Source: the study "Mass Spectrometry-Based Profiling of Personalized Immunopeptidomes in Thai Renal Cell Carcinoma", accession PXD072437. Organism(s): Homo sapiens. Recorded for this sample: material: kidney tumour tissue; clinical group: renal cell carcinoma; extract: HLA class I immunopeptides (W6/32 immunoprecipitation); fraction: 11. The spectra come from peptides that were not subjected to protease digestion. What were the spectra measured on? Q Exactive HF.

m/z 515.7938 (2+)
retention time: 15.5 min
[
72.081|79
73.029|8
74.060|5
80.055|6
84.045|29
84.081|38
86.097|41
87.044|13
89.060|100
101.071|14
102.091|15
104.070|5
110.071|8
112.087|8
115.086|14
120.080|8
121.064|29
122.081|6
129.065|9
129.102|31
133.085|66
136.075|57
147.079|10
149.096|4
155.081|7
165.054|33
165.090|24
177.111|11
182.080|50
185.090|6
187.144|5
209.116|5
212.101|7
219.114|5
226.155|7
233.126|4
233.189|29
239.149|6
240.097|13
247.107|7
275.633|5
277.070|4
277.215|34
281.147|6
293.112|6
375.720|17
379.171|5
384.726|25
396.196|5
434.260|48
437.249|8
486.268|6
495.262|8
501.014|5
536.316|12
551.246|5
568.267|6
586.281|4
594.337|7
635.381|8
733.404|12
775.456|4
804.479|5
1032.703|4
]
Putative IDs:
#1 (-17.03)-QQRVVRVY 99%
Molecular formula: C46H75N15O12 | Calculated monoisotopic mass: 1029.5720 Da | Matched intensity: 32% | Cleavages seen: 6 of 7 | Protein match: Transmembrane protein 161A (TMEM161A, Q9NX61) | Taxon: Homo sapiens | Observed mass: 1029.573 Da
Explained peaks:
[
72.081|79 <imm. V>
73.029|8 <n/a>
74.060|5 <n/a>
80.055|6 <n/a>
84.045|29 <a1>
84.081|38 <n/a>
86.097|41 <n/a>
87.044|13 <n/a>
89.060|100 <n/a>
101.071|14 <imm. Q>
102.091|15 <n/a>
104.070|5 <n/a>
110.071|8 <n/a>
112.087|8 <imm. R-NH3>
115.086|14 <n/a>
120.080|8 <n/a>
121.064|29 <n/a>
122.081|6 <n/a>
129.065|9 <n/a>
129.102|31 <n/a>
133.085|66 <n/a>
136.075|57 <imm. Y>
147.079|10 <n/a>
149.096|4 <n/a>
155.081|7 <n/a>
165.054|33 <n/a>
165.090|24 <n/a>
177.111|11 <n/a>
182.080|50 <y1>
185.090|6 <n/a>
187.144|5 <n/a>
209.116|5 <n/a>
212.101|7 <a2>
219.114|5 <n/a>
226.155|7 <n/a>
233.126|4 <n/a>
233.189|29 <n/a>
239.149|6 <n/a>
240.097|13 <b2>
247.107|7 <n/a>
275.633|5 <n/a>
277.070|4 <n/a>
277.215|34 <n/a>
281.147|6 <y2>
293.112|6 <n/a>
375.720|17 <b6 2+>
379.171|5 <b3-NH3>
384.726|25 <n/a>
396.196|5 <b3>
434.260|48 <n/a>
437.249|8 <y3>
486.268|6 <n/a>
495.262|8 <b4>
501.014|5 <n/a>
536.316|12 <y4>
551.246|5 <n/a>
568.267|6 <n/a>
586.281|4 <n/a>
594.337|7 <b5>
635.381|8 <y5>
733.404|12 <b6-NH3>
775.456|4 <n/a>
804.479|5 <n/a>
1032.703|4 <n/a>
]